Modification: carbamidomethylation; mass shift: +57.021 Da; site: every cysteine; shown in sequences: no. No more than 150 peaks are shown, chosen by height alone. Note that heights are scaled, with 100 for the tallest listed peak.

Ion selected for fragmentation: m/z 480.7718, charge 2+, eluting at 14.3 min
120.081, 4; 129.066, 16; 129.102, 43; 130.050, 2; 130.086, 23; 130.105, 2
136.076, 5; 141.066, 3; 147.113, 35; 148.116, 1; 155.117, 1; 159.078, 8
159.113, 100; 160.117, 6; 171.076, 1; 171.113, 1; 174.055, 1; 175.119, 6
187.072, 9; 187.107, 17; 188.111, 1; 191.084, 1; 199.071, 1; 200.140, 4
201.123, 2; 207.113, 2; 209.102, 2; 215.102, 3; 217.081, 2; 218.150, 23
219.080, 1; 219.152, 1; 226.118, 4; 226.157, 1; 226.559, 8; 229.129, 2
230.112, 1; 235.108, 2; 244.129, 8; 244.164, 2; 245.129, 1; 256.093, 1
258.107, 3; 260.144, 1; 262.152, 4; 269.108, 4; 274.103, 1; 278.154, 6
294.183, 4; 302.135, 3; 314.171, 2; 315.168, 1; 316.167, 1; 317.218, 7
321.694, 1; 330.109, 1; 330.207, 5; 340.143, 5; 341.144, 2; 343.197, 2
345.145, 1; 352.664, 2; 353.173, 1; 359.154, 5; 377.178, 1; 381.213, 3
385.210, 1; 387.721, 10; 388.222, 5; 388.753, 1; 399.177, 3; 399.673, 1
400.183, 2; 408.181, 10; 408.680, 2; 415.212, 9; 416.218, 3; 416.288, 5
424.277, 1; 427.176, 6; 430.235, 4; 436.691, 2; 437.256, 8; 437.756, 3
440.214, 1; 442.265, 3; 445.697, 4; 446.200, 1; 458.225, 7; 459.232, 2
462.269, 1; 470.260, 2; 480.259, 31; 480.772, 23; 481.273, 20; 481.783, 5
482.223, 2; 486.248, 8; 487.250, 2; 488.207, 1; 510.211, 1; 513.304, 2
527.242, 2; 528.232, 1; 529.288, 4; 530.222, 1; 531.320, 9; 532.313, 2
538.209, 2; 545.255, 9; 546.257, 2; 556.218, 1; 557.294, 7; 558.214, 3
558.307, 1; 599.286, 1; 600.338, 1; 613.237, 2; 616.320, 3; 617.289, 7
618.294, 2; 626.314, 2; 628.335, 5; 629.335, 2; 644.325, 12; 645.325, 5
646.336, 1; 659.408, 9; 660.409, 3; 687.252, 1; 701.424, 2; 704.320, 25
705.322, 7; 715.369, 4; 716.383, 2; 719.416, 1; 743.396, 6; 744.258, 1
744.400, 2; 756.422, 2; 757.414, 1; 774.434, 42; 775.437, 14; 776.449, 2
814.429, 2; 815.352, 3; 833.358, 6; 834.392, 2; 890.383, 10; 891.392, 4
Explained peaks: 129.102 is y1-H2O, 130.086 is y1-NH3, 130.105 is y1-H2O M+1, 147.113 is y1, 148.116 is y1 M+1, 159.113 is a2, 160.117 is a2 M+1, 171.113 is int. VA, 187.107 is b2, 188.111 is b2 M+1, 200.140 is y2-H2O, 201.123 is y2-NH3, 215.102 is int. VD, 218.150 is y2, 219.152 is y2 M+1, 244.129 is int. DK, 245.129 is int. DK M+1, 302.135 is b3, 314.171 is int. DVV, 317.218 is y3, 321.694 is y6-NH3^2+, 330.207 is y6^2+, 343.197 is int. VDK, 359.154 is int. DKD, 385.210 is int. DVVA, 387.721 is y7^2+, 388.222 is y7^2+ M+1, 416.288 is y4, 437.256 is y8^2+, 437.756 is y8^2+ M+1, 442.265 is int. KDVV, 458.225 is int. VDKD, 459.232 is int. VDKD M+1, 480.772 is precursor^2+, 481.273 is precursor^2+ M+1, 513.304 is y5-H2O, 527.242 is b5-H2O, 528.232 is b5-NH3, 545.255 is b5, 546.257 is b5 M+1, 626.314 is b6-H2O, 644.325 is b6, 645.325 is b6 M+1, 659.408 is y6, 660.409 is y6 M+1, 743.396 is b7, 744.400 is b7 M+1, 756.422 is y7-H2O, 757.414 is y7-NH3, 774.434 is y7, 775.437 is y7 M+1, 814.429 is b8
Peptide matches:
1. SVDKDVVAK: almost certain, 99%
PTMs: none
Chemical formula: C41H73N11O15
Monoisotopic mass: 959.5288 Da
Intensity explained: 58%
Backbone bonds with an ion: 7 of 8
Protein: Periplasmic component of amino acid ABC-type transporter/signal transduction system (Ferpe_1931, H9UEN7)
Organism: Fervidobacterium pennivorans
Observed mass: 959.529 Da

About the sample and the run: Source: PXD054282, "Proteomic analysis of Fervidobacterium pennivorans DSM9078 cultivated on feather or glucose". The biological material was derived from Fervidobacterium pennivorans DSM 9078. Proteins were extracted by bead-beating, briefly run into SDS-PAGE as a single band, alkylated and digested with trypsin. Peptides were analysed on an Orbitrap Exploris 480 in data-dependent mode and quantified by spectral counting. Sample details: strain: DSM 9078; genome: CP003260. Peptides were generated by digestion with trypsin. Mass spectrometer used: Orbitrap Exploris 480.